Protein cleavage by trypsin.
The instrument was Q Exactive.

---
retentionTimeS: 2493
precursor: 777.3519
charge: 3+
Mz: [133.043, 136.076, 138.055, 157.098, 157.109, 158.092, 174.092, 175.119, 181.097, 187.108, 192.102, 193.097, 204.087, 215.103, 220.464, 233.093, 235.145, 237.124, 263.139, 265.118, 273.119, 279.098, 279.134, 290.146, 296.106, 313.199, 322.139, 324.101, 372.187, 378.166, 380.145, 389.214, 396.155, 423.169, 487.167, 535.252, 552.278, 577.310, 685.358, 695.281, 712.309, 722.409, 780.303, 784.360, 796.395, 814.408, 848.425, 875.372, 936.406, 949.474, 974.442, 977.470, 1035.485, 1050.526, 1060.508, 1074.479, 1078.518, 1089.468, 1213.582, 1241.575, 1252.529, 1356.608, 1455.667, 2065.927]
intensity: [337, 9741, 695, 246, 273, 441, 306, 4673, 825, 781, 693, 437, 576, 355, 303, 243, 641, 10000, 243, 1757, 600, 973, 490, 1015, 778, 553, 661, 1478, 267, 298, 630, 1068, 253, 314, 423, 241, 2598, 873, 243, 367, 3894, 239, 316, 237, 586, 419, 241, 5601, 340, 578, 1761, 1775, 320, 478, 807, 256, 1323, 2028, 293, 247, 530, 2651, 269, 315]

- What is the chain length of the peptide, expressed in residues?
  19 amino acid residues.

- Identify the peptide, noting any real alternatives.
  {"TYGVRPSSETYDVYC[+57.0215]YVDR": "high, 99%"}

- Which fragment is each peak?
  y1 at 175.12; y2 at 290.15; y3 at 389.21; y4 at 552.28; y5 at 712.31; y6 at 875.37; y7 at 974.44; y8 at 1089.47; y9 at 1252.53; y17 at 2065.93; b2 at 265.12; b3 at 322.14; b5 at 577.31; b8 at 848.43; b9 at 977.47; b10 at 1078.52; b11 at 1241.58; b12 at 1356.61; b13 at 1455.67; y1-H2O at 157.11; y1-NH3 at 158.09; y2-NH3 at 273.12; y3-NH3 at 372.19; y4-NH3 at 535.25; y5-NH3 at 695.28; b10-H2O at 1060.51; a2 at 237.12; a9 at 949.47; a10 at 1050.53; a11 at 1213.58; int. GV at 157.10; int. DV-CO at 187.11; int. DV at 215.10; int. VY-CO at 235.15; int. VY at 263.14; int. YD at 279.10; int. YC[+57.0215]-CO at 296.11; int. GVR at 313.20; int. YC[+57.0215] at 324.10; int. YDV at 378.17; int. TYD at 380.15; int. VYC[+57.0215] at 423.17; int. YC[+57.0215]Y at 487.17; imm C(cam) at 133.04; imm Y at 136.08

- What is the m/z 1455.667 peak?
  Identity of m/z 1455.667: b13 - the first 13 residues (TYGVRPSSETYDV), charge 1+.